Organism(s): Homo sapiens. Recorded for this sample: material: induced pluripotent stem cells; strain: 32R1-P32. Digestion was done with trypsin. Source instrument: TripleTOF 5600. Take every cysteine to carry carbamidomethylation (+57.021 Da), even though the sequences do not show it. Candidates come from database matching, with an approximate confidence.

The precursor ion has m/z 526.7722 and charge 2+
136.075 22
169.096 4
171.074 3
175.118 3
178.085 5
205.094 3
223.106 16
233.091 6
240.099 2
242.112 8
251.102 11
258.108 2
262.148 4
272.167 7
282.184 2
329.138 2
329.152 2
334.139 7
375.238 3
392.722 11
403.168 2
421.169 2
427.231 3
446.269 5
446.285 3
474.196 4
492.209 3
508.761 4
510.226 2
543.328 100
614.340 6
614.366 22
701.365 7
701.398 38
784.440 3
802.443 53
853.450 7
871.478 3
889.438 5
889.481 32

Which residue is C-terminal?
It is arginine (R).

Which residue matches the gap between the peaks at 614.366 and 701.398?
Here the gap is 87.032, a match for serine (S) with its residue mass of 87.032.

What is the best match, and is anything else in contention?
YSTSAPAISR
Chance of being right: 99%

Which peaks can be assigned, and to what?
543.328: y5 | 802.443: y8 | 701.398: y7 | 889.481: y9 | 136.075: immonium Y | 614.366: y6 | 223.106: a2 | 392.722: y8-H2O²⁺ | 251.102: b2 | 334.139: b3-H2O | 272.167: y5²⁺ | 233.091: b2-H2O | 446.269: y4 | 262.148: y2 | 375.238: y3 | 175.118: y1 | 492.209: b5-H2O | 871.478: y9-H2O | 784.440: y8-H2O | 421.169: b4-H2O | 510.226: b5 | 282.184: int. PAI

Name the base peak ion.
It is y5 at m/z 543.328: the last 5 residues (PAISR), charge 1+.

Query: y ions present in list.
y1, y2, y3, y4, y5, y6, y7, y8 and y9.

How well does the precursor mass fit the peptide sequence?
Calculated m/z 526.7722 implies an error of 0.0 ppm.